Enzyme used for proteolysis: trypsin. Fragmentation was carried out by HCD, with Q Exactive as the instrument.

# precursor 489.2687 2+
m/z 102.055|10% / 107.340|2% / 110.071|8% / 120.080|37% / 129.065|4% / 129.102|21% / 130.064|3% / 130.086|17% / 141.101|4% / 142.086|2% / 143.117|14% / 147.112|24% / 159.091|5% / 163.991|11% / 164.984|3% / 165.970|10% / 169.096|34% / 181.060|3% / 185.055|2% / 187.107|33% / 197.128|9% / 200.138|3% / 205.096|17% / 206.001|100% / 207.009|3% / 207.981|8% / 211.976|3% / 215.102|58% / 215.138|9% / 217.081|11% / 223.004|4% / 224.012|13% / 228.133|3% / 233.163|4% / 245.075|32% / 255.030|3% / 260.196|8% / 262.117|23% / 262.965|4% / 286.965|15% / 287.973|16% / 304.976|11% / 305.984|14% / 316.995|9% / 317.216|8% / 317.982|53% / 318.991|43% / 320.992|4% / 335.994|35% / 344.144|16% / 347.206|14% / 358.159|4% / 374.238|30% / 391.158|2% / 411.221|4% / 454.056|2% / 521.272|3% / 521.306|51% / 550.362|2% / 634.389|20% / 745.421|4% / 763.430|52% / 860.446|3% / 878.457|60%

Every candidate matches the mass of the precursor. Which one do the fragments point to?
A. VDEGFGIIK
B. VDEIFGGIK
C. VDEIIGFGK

Candidate B, VDEIFGGIK.

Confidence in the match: very strong
Ions assigned: y8 at 878.457, b2 at 215.102, y7 at 763.430, y5 at 521.306, imm F at 120.080, a2 at 187.107, internal-DE at 245.075, y4 at 374.238, y1 at 147.112, internal-FGG at 262.117, y1-H2O at 129.102, y6 at 634.389, y1-NH3 at 130.086, internal-FG at 205.096, b3 at 344.144, internal-DE-CO at 217.081, imm E at 102.055, y3 at 317.216, y2 at 260.196, internal-DEI at 358.159, y7-H2O at 745.421, y8-H2O at 860.446, internal-GGI at 228.133